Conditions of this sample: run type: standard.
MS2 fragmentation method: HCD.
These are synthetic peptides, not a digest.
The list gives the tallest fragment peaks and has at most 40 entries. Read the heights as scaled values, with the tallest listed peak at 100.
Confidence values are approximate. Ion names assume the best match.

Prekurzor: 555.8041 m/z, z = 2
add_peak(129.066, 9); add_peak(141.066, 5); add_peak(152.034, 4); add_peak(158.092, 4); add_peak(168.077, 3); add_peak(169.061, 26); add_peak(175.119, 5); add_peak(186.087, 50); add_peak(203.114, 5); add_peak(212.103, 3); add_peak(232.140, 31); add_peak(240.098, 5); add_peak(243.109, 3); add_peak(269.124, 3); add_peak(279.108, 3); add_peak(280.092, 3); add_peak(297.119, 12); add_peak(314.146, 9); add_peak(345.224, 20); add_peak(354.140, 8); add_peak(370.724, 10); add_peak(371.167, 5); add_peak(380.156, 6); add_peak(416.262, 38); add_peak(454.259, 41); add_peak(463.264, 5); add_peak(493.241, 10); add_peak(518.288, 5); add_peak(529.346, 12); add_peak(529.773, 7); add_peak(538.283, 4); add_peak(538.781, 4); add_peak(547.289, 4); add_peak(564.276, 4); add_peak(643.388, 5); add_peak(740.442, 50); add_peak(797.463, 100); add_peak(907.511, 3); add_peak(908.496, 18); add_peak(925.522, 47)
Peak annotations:
175.119: y1 +R
232.140: y2 +G
345.224: y3 +I
416.262: y4 +A
529.346: y5 +L
643.388: y6 +N
740.442: y7 +P
370.724: y7²⁺
797.463: y8 +G
925.522: y9 +Q
463.264: y9²⁺
186.087: b2 +GQ
314.146: b3 +Q
371.167: b4 +G
908.496: y9-NH3
168.077: b2-H2O
169.061: b2-NH3
297.119: b3-NH3
354.140: b4-NH3
158.092: a2
547.289: parent-NH3²⁺
212.103: int. PN
269.124: int. GPN
What it could be:
- GQQGPNLAIGR | confident, 99%
Elemental formula: C46H79N17O15
Mass error: -0.5 ppm
Share of listed intensity explained: 79%
Backbone bonds with an ion: 9 of 10